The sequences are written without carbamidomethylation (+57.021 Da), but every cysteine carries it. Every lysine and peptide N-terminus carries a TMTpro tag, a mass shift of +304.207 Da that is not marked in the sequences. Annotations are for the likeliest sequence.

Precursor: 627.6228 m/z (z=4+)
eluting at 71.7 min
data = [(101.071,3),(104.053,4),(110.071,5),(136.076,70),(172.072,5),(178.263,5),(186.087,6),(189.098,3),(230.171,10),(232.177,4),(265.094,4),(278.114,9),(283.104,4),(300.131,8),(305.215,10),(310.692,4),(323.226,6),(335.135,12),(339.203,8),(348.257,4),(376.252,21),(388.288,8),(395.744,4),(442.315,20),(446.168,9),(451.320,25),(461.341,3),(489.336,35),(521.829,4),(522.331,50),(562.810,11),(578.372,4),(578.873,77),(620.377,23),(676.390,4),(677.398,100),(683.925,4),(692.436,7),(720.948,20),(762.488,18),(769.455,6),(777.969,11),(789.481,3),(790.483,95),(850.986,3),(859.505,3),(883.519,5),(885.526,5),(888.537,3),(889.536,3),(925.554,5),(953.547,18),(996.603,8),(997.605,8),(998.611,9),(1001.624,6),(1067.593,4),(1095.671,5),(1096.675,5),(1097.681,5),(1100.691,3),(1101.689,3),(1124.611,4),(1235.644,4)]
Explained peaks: 101.071 (imm(Q)), 104.053 (imm(M)), 136.076 (imm(Y)), 172.072 (int NG), 186.087 (int GQ), 278.114 (int YN), 300.131 (int NGQ), 305.215 (tag ion), 335.135 (int YNG), 348.257 (a1), 376.252 (b1), 442.315 (y2++), 451.320 (y1), 461.341 (a2), 489.336 (b2), 522.331 (y3++), 578.873 (y4++), 620.377 (b3), 677.398 (b4), 683.925 (y6-NH3++), 692.436 (y6++), 720.948 (y7++), 762.488 (a5), 769.455 (y8-NH3++), 777.969 (y8++), 790.483 (b5), 850.986 (y9-NH3++), 859.505 (y9++), 925.554 (a6), 953.547 (b6), 1067.593 (b7), 1124.611 (b8), 1235.644 (b9-NH3)
ID: ALMGLYNGQVLCKK - 99%
Formula: C94[13C]21H194N22[15N]6O28S2
Calculated monoisotopic mass: 2506.4585 Da
Bonds covered: 12 of 13
Species: Mus musculus

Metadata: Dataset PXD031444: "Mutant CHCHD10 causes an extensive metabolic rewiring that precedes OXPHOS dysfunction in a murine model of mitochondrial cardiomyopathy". The origin of the sample is Mus musculus. Recorded for this sample: material: heart. The digestion used trypsin. Fragmentation by HCD; spectra measured on Orbitrap Fusion Lumos.